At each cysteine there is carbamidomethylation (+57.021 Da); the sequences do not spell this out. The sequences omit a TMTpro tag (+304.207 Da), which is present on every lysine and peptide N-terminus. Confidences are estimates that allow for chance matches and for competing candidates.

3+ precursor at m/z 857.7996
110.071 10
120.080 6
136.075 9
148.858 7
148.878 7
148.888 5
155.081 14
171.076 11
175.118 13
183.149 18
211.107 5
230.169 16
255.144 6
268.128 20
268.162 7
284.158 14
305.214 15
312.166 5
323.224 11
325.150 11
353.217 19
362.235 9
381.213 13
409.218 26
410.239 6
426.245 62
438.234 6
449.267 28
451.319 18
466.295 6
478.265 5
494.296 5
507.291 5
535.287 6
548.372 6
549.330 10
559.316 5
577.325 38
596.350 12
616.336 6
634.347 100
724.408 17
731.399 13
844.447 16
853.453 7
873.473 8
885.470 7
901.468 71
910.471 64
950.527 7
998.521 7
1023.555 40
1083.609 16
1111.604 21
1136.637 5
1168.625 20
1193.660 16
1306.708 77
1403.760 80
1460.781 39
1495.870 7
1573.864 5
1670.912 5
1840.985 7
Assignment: GSQGPP[Oxidation]GPIGPP[Oxidation]GLIGEQGIPGPR
Certainty: probable
Lower-ranked matches: none
Modifications: oxidation on P6 and oxidation on P12
Elemental formula: C107[13C]7H184N30[15N]2O35
Calculated monoisotopic mass: 2570.3777 Da
Precursor error: -0.3 ppm
Matched intensity: 85%
Bonds covered: 20 of 23
From protein: Collagen alpha-3(VI) chain (Col6a3, E9PWQ3)
Residues: 2225-2248
Observed mass: 2570.377 Da
Peak assignments: {"GP internal": 155.081, "P[Oxidation]G internal": 171.076, "y1": 175.118, "PP[Oxidation] internal": 211.107, "y2-17": 255.144, "GPP[Oxidation] internal": 268.128, "P[Oxidation]GL internal": 284.158, "cleaved tag": 305.214, "y3-17": 312.166, "GPP[Oxidation]G internal": 325.150, "b1": 362.235, "P[Oxidation]GPI internal": 381.213, "y4-17": 409.218, "y4": 426.245, "P[Oxidation]GPIG internal": 438.234, "b2": 449.267, "PP[Oxidation]GPI internal": 478.265, "PP[Oxidation]GLI internal": 494.296, "PP[Oxidation]GPIG internal": 535.287, "a3": 549.330, "b3-18": 559.316, "b3": 577.325, "y6": 596.350, "b4-18": 616.336, "b4": 634.347, "y7": 724.408, "b5": 731.399, "b6": 844.447, "y8": 853.453, "a7": 873.473, "b7": 901.468, "y9": 910.471, "b8": 998.521, "y10": 1023.555, "a9": 1083.609, "b9": 1111.604, "y11": 1136.637, "b10": 1168.625, "y12": 1193.660, "y13": 1306.708, "y14": 1403.760, "y15": 1460.781, "y16": 1573.864, "y17": 1670.912, "y19": 1840.985}

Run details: Source species: Mus musculus. Enzyme used for proteolysis: trypsin. The peptides were measured on Orbitrap Fusion Lumos.